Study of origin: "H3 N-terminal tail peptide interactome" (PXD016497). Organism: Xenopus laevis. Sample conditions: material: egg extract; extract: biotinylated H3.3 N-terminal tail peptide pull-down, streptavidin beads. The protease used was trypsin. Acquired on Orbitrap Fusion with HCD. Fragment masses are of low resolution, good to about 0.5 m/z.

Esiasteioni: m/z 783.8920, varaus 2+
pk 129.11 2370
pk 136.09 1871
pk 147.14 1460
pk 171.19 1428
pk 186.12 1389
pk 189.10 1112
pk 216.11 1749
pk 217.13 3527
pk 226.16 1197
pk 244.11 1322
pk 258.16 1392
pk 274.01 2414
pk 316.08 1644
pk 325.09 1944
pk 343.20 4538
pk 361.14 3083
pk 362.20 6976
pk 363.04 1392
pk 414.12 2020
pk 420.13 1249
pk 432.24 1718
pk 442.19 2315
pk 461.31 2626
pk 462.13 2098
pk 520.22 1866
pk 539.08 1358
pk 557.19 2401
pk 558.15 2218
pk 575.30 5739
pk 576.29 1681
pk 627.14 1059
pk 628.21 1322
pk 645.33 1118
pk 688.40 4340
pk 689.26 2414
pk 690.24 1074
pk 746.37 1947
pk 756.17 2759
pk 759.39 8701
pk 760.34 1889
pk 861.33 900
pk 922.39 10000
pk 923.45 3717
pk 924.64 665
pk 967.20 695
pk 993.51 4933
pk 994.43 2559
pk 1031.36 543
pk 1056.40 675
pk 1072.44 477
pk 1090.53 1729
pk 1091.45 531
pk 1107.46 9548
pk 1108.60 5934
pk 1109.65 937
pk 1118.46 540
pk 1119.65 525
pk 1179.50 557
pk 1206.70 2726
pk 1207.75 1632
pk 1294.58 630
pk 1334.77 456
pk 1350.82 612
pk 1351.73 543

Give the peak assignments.
147.14 y1 +K; 362.20 y3 +SQ; 461.31 y4 +V; 575.30 y5 +N; 688.40 y6 +I; 759.39 y7 +A; 922.39 y8 +Y; 993.51 y9 +A; 1107.46 y10 +N; 1206.70 y11 +V; 1350.82 y13 +GS; 217.13 b2 +TD; 274.01 b3 +G; 361.14 b4 +S; 645.33 b7 +VNA; 129.11 y1-H2O; 258.16 y2-NH3; 1090.53 y10-NH3; 343.20 b4-H2O; 442.19 b5-H2O; 557.19 b6-NH3; 628.21 b7-NH3; 861.33 b9-H2O; 189.10 a2; 432.24 a5; 136.09 imm. Y; 363.04 y3 isotope; 576.29 y5 isotope; 689.26 y6 isotope; 760.34 y7 isotope; 923.45 y8 isotope; 994.43 y9 isotope; 1091.45 y10-NH3 isotope; 1108.60 y10 isotope; 1207.75 y11 isotope; 1351.73 y13 isotope

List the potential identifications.
TDGSVNAYAINVSQK
Est. probability: 99%